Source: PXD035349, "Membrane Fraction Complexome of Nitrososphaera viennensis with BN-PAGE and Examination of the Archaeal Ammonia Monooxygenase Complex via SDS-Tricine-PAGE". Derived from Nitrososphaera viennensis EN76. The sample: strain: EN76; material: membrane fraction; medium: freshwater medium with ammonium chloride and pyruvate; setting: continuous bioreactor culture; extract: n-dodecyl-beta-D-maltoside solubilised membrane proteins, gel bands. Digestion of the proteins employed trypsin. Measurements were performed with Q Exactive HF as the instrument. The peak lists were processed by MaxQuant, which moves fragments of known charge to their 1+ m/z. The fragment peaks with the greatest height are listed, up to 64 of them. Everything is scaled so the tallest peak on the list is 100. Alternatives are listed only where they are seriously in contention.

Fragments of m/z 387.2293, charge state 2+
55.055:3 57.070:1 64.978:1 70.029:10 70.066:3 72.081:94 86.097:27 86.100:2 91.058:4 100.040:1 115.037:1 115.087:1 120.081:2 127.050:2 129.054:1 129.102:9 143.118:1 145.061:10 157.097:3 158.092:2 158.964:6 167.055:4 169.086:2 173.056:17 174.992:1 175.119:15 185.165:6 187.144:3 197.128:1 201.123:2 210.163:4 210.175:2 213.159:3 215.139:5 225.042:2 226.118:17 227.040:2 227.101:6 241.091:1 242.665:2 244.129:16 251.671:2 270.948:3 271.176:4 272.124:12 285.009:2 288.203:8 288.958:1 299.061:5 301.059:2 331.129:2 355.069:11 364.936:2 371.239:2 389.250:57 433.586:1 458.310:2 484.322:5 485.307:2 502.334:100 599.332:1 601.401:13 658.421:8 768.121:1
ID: N(deam)GVLTIR
Assignment confidence: 99%
Modified residues: deamidation on N1 | Elemental formula: C33H60N10O11 | Theoretical neutral mass: 772.4443 Da | Precursor error: -0.3 ppm | Explained intensity: 79% | Bonds covered: 6 of 6 | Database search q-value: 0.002 | Precursor neutral mass: 772.444 Da
Explained peaks: y4 (502.33), Imm-V (72.08), y3 (389.25), Imm-L/I (86.10), b2 (173.06), a3 (244.13), y1 (175.12), y5 (601.40), b3 (272.12), a2 (145.06), internal GV-CO (129.10), y2 (288.20), y6 (658.42), internal VL-CO (185.17), y4-H2O (484.32), internal LT (215.14), y2-NH3 (271.18), internal VL (213.16), internal LT-CO (187.14), internal GV (157.10), y4^2+ (251.67), y4-H2O^2+ (242.67), y1-NH3 (158.09), y4-NH3 (485.31), y3-H2O (371.24), b6 (599.33), internal LT-H2O (197.13)